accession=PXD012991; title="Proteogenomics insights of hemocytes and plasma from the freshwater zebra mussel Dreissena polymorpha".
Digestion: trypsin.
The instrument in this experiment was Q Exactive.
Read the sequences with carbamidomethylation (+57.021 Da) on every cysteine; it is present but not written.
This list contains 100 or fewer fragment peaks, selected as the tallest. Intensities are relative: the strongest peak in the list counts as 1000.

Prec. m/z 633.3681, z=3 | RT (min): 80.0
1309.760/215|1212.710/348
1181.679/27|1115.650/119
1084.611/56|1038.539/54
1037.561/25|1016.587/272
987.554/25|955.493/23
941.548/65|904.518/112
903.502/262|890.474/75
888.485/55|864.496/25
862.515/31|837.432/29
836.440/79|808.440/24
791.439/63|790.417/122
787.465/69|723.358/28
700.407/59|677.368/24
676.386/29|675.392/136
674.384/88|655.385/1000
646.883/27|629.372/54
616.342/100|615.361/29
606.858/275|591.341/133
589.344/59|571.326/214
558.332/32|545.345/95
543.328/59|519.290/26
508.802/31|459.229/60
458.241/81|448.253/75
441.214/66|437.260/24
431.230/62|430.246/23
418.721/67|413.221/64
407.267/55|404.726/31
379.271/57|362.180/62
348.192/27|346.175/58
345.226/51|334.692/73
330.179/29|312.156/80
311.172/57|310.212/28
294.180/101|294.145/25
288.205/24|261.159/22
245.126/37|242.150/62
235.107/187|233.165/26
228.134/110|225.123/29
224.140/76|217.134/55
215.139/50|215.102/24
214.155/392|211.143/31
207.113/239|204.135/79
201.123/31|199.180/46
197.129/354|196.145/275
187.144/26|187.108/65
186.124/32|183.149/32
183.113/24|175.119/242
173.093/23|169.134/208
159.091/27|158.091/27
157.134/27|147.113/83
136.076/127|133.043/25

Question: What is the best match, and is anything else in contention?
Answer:
1. QISFLPPVILDRAPFGK (prob. 0.99)

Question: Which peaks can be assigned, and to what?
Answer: 147.113 y1 | 204.135 y2 | 448.253 y4 | 519.290 y5 | 675.392 y6 | 790.417 y7 | 903.502 y8 | 1016.587 y9 | 508.802 y9^2 | 1115.650 y10 | 558.332 y10^2 | 1212.710 y11 | 606.858 y11^2 | 1309.760 y12 | 655.385 y12^2 | 242.150 b2 | 186.124 y2-18 | 187.108 y2-17 | 430.246 y4-18 | 431.230 y4-17 | 224.140 b2-18 | 225.123 b2-17 | 311.172 b3-18 | 312.156 b3-17 | 458.241 b4-18 | 459.229 b4-17 | 571.326 b5-18 | 864.496 b8-18 | 214.155 a2 | 169.134 PV-28 internal | 183.113 IS-18 internal | 183.149 LP-28 internal | 197.129 PV internal | 201.123 IS internal | 207.113 SF-28 internal | 211.143 LP internal | 217.134 PF-28 internal | 233.165 FL-28 internal | 235.107 SF internal | 245.126 PF internal | 261.159 FL internal | 294.180 PPV internal | 310.212 PVI internal | 330.179 ISF-18 internal | 348.192 ISF internal | 407.267 LPPV internal